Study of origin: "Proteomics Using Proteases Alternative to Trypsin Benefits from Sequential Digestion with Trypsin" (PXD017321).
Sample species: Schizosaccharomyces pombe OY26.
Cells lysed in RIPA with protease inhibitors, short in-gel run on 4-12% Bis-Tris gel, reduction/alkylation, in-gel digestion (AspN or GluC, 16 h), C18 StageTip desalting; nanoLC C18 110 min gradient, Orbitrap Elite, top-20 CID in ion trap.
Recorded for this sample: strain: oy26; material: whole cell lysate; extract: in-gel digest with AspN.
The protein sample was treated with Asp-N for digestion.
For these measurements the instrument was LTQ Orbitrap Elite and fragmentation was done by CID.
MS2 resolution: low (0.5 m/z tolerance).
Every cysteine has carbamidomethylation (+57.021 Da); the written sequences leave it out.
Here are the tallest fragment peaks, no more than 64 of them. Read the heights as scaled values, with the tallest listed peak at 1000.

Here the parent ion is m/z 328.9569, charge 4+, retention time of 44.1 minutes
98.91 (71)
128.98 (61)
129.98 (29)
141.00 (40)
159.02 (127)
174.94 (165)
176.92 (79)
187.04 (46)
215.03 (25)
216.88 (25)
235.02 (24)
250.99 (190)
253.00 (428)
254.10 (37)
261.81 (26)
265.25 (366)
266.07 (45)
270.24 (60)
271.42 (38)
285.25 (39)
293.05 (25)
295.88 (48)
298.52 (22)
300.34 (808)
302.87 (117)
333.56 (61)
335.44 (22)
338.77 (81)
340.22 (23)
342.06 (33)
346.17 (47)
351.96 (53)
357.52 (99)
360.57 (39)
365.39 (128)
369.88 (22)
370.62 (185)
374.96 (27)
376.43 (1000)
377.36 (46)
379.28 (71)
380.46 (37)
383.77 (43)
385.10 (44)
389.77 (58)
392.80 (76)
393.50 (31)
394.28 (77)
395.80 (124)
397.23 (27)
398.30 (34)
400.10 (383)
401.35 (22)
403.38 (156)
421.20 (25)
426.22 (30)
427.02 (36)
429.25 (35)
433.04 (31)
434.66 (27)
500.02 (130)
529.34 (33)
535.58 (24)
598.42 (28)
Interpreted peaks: y4 (529.34); y4++ (265.25); y6++ +AE (365.39); y8+++ +RK (338.77); y9+++ +L (376.43); y10+++ +A (400.10); b2 +DA (187.04); a2 (159.02); b3 or b8+++ (300.34)
Likeliest peptide: DALRKAELRLK (prob. 0.99)
Modifications: none; Intensity explained: 47%; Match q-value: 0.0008; Protein match: Ribosome-associated molecular chaperone sks2 (sks2, Q10284); Location: 592-602; Taxon: Schizosaccharomyces pombe; Measured neutral mass: 1311.798 Da; Order not fixed by the main ion series: R4-K5, A6-E7, L8-K11